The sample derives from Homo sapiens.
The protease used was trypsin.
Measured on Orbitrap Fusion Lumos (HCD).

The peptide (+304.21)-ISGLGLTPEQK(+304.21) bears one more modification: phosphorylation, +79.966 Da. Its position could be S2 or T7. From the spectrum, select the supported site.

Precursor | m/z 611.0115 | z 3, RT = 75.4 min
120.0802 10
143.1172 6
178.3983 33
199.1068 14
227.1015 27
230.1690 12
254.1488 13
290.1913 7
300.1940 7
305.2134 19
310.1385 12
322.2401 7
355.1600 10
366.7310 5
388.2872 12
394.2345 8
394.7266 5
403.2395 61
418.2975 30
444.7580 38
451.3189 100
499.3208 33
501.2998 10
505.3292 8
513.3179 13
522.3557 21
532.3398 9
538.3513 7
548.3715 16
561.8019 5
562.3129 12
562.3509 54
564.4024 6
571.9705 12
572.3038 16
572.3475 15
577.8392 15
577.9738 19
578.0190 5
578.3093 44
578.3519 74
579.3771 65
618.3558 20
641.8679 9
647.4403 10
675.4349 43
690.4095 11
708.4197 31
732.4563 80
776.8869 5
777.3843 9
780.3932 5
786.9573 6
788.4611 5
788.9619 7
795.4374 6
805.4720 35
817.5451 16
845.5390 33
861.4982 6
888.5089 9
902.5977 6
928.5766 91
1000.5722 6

The fragment evidence, b4 at 675.4349, b5 at 732.4563 and b6 at 845.5390, agrees with T7 but not with S2. The modification resides on T7; written in full, (+304.21)-ISGLGLT(+79.97)PEQK(+304.21).

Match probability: 99%
Peaks accounted for: 199.1068 int(PE-CO) | 227.1015 int(PE) | 290.1913 y2(2+) | 305.2134 tag ion | 355.1600 int(PEQ) | 394.2345 y4-H2O(2+) | 394.7266 y4-NH3(2+) | 403.2395 y4(2+) | 418.2975 b1 | 444.7580 y5-H3PO4(2+) | 451.3189 y1 | 501.2998 y6-H3PO4(2+) | 505.3292 b2 | 562.3509 b3 | 578.3519 p-H3PO4(3+) | 579.3771 y2 | 647.4403 a4 | 675.4349 b4 | 690.4095 y3-H2O | 708.4197 y3 | 732.4563 b5 | 805.4720 y4 | 817.5451 a6 | 845.5390 b6 | 888.5089 y5-H3PO4 | 928.5766 b7-H3PO4